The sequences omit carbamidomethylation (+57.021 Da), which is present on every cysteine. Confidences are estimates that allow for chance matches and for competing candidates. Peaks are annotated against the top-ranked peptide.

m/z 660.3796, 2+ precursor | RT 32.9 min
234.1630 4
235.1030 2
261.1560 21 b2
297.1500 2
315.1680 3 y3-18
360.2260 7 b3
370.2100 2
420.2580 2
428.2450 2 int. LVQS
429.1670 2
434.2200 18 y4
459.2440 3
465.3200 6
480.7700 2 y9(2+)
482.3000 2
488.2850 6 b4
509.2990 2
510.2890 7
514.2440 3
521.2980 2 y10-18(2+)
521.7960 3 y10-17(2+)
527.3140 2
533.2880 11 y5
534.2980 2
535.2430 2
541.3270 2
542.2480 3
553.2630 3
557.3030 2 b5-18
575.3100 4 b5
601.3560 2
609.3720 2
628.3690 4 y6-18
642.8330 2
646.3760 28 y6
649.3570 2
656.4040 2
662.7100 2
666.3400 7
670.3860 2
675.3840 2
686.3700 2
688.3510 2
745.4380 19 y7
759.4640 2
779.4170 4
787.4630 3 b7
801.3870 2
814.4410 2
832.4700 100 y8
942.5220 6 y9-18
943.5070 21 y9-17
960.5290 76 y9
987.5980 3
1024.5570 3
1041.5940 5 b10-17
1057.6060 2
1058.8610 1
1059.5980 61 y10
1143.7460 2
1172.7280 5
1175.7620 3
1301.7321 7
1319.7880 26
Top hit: FLVQSVLVTADK
Confidence in the match: 99%
Elemental formula: C61H102N14O18
Calculated monoisotopic mass: 1318.7497 Da
Precursor mass error: -3.8 ppm
Matched intensity: 75%
Bond coverage: 7 of 11
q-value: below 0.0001
Protein: MSP domain-containing protein (PDIGIT_LOCUS11296, A0A9W4ULH9)
Organism: Periconia digitata
Neutral mass: 1318.745 Da

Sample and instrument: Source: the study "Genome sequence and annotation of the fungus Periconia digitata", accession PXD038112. The sample material stems from Periconia digitata. The sample: strain: Y3 (CNCM I-4278); material: mycelium. Peptides were produced with trypsin as the protease. Acquired on timsTOF Pro.